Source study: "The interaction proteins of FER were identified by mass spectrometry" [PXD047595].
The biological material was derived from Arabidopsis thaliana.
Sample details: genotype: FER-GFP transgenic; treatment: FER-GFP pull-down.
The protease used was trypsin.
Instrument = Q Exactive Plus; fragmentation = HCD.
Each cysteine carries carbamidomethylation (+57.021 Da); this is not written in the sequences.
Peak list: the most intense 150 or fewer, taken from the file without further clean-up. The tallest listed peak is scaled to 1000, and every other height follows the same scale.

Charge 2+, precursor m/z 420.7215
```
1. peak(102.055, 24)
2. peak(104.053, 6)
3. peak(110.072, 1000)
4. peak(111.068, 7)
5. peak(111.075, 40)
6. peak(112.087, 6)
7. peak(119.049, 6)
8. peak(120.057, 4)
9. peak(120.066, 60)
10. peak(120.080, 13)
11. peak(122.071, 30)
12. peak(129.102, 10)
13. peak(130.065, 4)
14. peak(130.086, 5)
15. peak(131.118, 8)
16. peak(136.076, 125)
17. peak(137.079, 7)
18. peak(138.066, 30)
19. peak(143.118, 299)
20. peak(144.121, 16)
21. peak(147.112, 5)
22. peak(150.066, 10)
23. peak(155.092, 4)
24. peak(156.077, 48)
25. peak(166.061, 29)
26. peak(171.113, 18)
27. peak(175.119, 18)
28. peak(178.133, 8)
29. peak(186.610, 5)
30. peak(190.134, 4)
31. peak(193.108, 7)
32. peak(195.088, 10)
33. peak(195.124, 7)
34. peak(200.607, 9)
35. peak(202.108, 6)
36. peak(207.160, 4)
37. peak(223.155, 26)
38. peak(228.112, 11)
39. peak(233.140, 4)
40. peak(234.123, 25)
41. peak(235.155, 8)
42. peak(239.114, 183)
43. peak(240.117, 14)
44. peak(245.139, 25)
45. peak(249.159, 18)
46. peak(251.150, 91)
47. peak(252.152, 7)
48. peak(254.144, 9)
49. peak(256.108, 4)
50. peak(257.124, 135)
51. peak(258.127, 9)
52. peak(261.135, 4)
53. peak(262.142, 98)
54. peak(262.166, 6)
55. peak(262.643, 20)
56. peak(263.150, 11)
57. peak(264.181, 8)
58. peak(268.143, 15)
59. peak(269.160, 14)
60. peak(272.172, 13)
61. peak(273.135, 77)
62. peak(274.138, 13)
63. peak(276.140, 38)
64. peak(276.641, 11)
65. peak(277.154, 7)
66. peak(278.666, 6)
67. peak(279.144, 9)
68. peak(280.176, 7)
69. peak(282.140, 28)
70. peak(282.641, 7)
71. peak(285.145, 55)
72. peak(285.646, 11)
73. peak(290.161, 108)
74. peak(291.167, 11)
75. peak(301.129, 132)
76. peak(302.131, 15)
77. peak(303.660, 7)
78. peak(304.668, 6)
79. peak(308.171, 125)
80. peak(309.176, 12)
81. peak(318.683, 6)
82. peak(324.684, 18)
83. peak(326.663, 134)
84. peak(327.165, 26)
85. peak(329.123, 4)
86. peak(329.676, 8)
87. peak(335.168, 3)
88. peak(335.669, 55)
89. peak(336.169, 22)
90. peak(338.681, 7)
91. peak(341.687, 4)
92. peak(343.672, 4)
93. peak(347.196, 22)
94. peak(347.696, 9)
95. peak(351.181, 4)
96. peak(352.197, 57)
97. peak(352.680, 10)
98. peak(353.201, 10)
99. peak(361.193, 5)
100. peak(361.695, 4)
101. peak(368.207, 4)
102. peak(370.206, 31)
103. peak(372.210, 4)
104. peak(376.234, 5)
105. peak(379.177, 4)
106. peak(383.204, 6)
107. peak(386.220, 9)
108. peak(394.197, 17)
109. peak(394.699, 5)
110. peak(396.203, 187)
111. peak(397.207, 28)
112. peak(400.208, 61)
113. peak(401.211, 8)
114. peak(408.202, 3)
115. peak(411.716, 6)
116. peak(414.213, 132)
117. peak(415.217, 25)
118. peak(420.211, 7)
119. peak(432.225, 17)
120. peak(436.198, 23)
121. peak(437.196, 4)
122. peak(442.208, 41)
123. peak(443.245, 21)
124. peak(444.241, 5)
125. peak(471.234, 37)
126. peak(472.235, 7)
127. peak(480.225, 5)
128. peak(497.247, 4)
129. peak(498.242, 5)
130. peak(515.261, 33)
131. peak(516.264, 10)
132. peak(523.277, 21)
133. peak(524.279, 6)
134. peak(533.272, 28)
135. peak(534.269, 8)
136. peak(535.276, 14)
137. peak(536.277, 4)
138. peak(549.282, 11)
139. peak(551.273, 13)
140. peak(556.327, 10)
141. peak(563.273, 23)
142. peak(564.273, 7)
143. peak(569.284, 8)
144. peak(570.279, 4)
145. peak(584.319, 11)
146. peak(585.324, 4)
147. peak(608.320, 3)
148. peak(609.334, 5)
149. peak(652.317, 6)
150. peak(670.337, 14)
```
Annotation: y1 (120.066) | y2 (257.124) | y3 (370.206) | y4 (533.272) | y5^2 (335.669) | b2 (171.113) | b3 (308.171) | b4 (471.234) | b5 (584.319) | b6^2 (361.193) | y1-H2O (102.055) | y2-H2O (239.114) | y3-H2O (352.197) | y4-H2O (515.261) | y5-H2O (652.317) | y5-H2O^2 (326.663) | y6-H2O^2 (383.204) | b3-H2O (290.161) | a2 (143.118) | a3 (280.176) | a5 (556.327) | prec-H2O^2 (411.716) | int. LH-CO (223.155) | int. YL-CO (249.159) | int. LH (251.150) | int. HY-CO (273.135) | int. YL (277.154) | int. HY (301.129) | int. LHY (414.213) | int. HYLH (551.273) | imm H (110.072) | imm Y (136.076) | imm H+i (111.075) | imm Y+i (137.079) | a2+i (144.121) | y2-H2O+i (240.117) | int. LH+i (252.152) | y2+i (258.127) | int. HY-CO+i (274.138) | b3-H2O+i (291.167) | int. HY+i (302.131) | b3+i (309.176) | y5-H2O^2+i (327.165) | y5^2+i (336.169) | y3-H2O+i (353.201) | b6^2+i (361.695) | int. LHY+i (415.217) | b4+i (472.235) | y4-H2O+i (516.264) | b5+i (585.324)
Likeliest peptide: GLHYLHT (prob. 0.95)
Molecular formula: C39H57N11O10
Error: -0.6 ppm
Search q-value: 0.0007
Observed mass: 839.428 Da
Cleavage: one end was not made by the enzyme
Order not shown by the fragments: G1-L2